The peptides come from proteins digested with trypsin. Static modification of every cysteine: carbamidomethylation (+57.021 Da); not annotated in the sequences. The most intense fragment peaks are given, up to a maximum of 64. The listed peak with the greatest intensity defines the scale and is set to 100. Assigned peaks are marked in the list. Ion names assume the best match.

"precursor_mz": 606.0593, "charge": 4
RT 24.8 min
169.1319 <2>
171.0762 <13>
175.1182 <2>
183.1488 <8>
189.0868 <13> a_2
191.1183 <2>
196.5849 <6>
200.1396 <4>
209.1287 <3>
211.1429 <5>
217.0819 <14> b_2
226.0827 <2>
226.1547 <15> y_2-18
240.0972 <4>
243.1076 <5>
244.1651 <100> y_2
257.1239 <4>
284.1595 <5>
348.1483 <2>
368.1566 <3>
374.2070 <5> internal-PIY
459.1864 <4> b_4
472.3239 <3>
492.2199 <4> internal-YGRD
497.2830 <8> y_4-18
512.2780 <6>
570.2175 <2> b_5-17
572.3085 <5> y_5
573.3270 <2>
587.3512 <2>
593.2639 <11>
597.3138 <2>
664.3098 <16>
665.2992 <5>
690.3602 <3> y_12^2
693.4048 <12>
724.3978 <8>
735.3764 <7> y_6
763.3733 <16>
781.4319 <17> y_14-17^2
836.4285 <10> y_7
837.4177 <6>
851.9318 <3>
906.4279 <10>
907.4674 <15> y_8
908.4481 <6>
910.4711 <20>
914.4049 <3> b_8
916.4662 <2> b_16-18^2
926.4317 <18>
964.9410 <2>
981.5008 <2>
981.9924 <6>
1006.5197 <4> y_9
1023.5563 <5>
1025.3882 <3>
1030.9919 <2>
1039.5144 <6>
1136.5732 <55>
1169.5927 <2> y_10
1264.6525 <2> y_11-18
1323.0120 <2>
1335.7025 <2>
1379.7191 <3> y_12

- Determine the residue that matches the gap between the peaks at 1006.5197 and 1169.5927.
  Difference 163.0730, in line with tyrosine (Y) (residue mass 163.0633).

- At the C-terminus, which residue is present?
  Lysine, written K.

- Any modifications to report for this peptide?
  No, none to report.

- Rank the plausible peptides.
  TDNQQQQAKPIYVATYGRDPK
Match confidence: confident, 99%
Probably co-isolated: STIEGHDLLAR/2 at m/z 606.32, with 175.1182 = y_1; 472.3239 = y_4; 587.3512 = y_5; 910.4711 = y_8; 1023.5563 = y_9